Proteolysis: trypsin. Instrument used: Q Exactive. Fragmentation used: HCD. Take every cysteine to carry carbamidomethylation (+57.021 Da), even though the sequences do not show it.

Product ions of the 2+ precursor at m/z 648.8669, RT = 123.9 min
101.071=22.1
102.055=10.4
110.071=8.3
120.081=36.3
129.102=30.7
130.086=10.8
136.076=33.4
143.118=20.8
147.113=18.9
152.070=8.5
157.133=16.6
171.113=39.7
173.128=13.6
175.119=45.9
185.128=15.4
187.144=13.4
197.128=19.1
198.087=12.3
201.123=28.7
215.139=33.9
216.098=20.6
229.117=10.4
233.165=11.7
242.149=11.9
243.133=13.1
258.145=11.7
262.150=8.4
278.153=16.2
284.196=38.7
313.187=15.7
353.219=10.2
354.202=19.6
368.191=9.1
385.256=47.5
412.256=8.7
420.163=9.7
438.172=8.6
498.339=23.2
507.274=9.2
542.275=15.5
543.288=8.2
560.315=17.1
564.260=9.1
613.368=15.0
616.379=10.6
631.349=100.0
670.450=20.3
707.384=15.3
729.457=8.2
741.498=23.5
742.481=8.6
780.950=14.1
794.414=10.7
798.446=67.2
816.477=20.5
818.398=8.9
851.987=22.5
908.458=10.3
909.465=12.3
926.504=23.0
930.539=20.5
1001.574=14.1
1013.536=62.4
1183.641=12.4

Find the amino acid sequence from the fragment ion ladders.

Precursor record: m/z 648.8669 | charge 2+ | neutral mass 1295.719 Da.

y ladder from the C-terminus, baseline water + proton = 19.018:
y1 175.119: +156.101 = R
y3 385.256: +210.137 = a gap, perhaps L/I + P
y4 498.339: +113.083 = L/I
y5 613.368: +115.029 = D
y7 798.446: +185.078 = a gap, perhaps A + N, or G + Q
y8 926.504: +128.058 = Q
y9 1013.536: +87.032 = S
y11 1183.641: +170.105 = a gap, perhaps A + V, or G + L/I
Step from the last y ion to MH+: 113.09 = L/I

b ladder as read from the N-terminus, with a proton (1.007) as the base:
b2 171.113: +170.106 = a gap, perhaps A + V, or G + L/I
b3 284.196: +113.083 = L/I

The complement of y 1183.641 lies 57.02 from b 171.113: G

Result: LGLSQ[gap 185.078]DL[gap 210.137]R, incomplete where a mass is shown. L = Leu or Ile.

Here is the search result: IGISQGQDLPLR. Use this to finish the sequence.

185.078 Da is GQ, whose residues add up to 185.080.
210.137 Da is PL, whose residues add up to 210.137.
The peptide's calculated mass is 1295.720 Da.

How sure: confident
Fragment assignments:
mz,ion
175.119,y1
385.256,y3
498.339,y4
613.368,y5
798.446,y7
926.504,y8
1013.536,y9
507.274,y9++
1183.641,y11
171.113,b2
284.196,b3
353.219,b4-H2O
143.118,a2
258.145,int. GIS
101.071,Imm-Q